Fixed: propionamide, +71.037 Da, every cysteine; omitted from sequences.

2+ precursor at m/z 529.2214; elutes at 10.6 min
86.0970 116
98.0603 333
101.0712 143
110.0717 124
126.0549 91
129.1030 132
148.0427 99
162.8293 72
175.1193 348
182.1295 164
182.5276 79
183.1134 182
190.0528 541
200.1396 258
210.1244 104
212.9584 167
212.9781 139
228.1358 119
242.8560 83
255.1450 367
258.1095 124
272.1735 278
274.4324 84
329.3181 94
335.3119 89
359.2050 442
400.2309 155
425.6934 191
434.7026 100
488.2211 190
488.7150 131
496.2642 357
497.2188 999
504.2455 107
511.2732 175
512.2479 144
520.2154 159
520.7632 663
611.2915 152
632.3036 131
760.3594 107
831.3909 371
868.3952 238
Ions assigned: {"175.1193": "y1", "272.1735": "y2", "359.2050": "y3", "496.2642": "y4", "611.2915": "y5", "868.3952": "y7", "434.7026": "y7^2", "190.0528": "b1", "255.1450": "y2-NH3", "425.6934": "y7-H2O^2", "520.2154": "parent-H2O^2", "101.0712": "immonium Q", "110.0717": "immonium H"}
Peptide: (+42.01)-M(+15.99)EQDHSPR, 0.99
PTMs: acetylation on the N-terminus and oxidation on M1
Molecular formula: C41H64N14O17S
Calculated monoisotopic mass: 1056.4295 Da
Precursor error: -1.1 ppm
Protein: Protein phosphatase 1 regulatory subunit 1A (PPP1R1A, A0AAA9SLD2)
Taxon: Bos taurus
Order taken from the database: E2-Q3

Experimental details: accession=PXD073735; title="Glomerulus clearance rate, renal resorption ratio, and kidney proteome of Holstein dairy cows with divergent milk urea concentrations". The origin of the sample is Bos taurus. The sample: strain: German Holstein; material: kidney cortex and medulla; medium: total mixed ration, 15% crude protein. Protein digestion was performed with trypsin. What were the spectra measured on? Q Exactive HF.